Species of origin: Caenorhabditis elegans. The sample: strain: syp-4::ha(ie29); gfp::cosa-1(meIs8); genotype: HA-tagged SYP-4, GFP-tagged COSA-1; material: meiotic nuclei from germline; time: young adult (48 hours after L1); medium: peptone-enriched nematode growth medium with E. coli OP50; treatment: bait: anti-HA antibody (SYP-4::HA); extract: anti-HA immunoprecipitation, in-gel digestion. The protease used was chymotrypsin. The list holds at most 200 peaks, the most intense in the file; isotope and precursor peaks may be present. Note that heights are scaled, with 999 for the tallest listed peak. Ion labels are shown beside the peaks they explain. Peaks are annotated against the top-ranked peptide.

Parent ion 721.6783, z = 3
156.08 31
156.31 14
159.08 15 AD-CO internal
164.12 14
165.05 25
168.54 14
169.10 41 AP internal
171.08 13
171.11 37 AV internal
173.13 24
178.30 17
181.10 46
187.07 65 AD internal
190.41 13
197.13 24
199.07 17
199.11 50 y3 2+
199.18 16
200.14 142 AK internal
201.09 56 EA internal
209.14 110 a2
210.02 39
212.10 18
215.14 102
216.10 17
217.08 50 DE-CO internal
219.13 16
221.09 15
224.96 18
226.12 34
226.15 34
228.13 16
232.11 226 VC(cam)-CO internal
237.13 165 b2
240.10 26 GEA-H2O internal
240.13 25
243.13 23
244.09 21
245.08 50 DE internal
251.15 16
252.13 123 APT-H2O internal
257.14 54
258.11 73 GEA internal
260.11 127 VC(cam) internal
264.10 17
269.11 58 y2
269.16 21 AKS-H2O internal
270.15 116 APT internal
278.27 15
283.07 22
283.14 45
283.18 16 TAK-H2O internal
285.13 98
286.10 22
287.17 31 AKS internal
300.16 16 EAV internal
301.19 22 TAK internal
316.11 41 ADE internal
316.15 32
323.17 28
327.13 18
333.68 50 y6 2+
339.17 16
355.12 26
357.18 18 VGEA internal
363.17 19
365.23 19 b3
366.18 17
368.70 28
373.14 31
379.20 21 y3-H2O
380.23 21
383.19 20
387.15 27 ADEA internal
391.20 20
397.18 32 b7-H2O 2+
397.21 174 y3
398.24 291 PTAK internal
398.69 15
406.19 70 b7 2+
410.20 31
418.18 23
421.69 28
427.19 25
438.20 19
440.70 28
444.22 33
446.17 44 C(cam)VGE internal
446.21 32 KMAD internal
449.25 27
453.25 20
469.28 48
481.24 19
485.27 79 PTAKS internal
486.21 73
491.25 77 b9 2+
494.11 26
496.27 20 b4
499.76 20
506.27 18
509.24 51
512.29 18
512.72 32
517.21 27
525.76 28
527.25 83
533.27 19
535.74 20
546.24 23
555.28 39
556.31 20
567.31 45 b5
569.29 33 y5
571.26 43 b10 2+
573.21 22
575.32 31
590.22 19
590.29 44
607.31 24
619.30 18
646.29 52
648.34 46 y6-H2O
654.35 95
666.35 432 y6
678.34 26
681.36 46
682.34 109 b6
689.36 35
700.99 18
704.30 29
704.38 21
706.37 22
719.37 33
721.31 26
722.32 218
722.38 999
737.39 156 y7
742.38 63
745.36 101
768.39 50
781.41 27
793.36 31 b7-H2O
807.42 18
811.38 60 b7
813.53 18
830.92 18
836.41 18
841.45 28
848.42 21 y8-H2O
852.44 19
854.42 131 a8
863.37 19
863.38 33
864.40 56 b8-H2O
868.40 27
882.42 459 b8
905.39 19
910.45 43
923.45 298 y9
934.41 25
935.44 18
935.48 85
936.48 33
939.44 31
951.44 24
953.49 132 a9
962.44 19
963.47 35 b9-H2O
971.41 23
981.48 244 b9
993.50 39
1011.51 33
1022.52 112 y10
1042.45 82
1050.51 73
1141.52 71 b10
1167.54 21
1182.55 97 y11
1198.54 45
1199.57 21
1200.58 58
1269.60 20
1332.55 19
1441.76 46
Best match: HVKMADEAVC(cam)VGEAPTAKSY
Probability correct: 99%
PTMs: carbamidomethylation on C10
Elemental formula: C92H147N25O31S2
Mass error: -0.3 ppm
Share of listed intensity explained: 51%
Cleavages seen: 15 of 19
Protein: Propionyl-CoA carboxylase alpha chain, mitochondrial (pcca-1, Q19842)
Taxon: Caenorhabditis elegans
Measured neutral mass: 2162.013 Da